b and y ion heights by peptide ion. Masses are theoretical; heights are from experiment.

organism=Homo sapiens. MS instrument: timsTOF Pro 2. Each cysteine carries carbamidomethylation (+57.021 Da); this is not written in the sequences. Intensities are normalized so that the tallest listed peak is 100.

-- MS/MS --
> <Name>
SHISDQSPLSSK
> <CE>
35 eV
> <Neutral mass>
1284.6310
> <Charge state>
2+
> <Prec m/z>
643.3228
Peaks
	225.0982:55 = b2
	321.1768:62 = y3
	531.3137:100 = y5
	540.2413:54 = b5
	618.3457:22 = y6
	746.4043:66 = y7
	755.3318:38 = b7
	861.4312:18 = y8
	948.4633:25 = y9
	965.4687:18 = b9
	1061.5474:18 = y10
	1198.6062:17 = y11

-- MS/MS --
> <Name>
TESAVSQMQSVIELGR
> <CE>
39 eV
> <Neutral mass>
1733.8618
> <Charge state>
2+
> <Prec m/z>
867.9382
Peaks
	231.0975:10 = b2
	232.1404:23 = y2
	318.1296:38 = b3
	345.2245:100 = y3
	389.1667:38 = b4
	474.2671:79 = y4
	488.2351:50 = b5
	575.2672:37 = b6
	587.3511:79 = y5
	686.4196:48 = y6
	703.3257:59 = b7
	773.4516:41 = y7
	834.3662:29 = b8
	901.5101:53 = y8
	962.4247:29 = b9
	1032.5507:66 = y9
	1049.4568:49 = b10
	1148.5253:31 = b11
	1160.6093:11 = y10
	1247.6412:79 = y11
	1261.6093:23 = b12
	1346.7097:52 = y12
	1390.6519:27 = b13
	1417.7468:39 = y13
	1503.7360:9 = b14
	1504.7788:4 = y14

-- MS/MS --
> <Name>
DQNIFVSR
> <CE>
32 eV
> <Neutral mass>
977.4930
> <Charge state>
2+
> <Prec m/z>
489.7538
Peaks
	244.0928:62 = b2
	262.1510:50 = y2
	358.1357:51 = b3
	361.2194:54 = y3
	508.2878:74 = y4
	621.3719:55 = y5
	735.4148:100 = y6

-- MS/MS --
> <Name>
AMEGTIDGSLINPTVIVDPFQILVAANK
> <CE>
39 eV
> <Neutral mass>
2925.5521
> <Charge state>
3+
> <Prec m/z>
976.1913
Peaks
	261.1557:88 = y2
	403.2299:27 = y4
	502.2984:40 = y5
	502.3004:54 = y9 2+
	550.8268:70 = y10 2+
	603.2807:31 = b6
	608.3402:100 = y11 2+
	615.3824:55 = y6
	714.4165:69 = y13 2+
	728.4665:39 = y7
	775.3291:59 = b8
	863.0009:59 = y16 2+
	920.0223:41 = y17 2+
	975.4452:61 = b10
	1003.5935:35 = y9
	1088.5293:66 = b11
	1100.6462:23 = y10
	1202.5721:49 = b12
	1215.6732:32 = y11
	1314.7416:19 = y12
	1427.8257:33 = y13

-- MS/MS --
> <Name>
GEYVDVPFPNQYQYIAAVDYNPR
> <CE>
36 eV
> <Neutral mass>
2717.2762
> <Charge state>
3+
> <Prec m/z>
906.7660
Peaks
	449.2031:49 = b4
	564.2300:82 = b5
	663.2985:37 = b6
	664.3049:28 = y5
	760.3512:31 = b7
	907.4196:100 = b8
	1028.4998:43 = y17 2+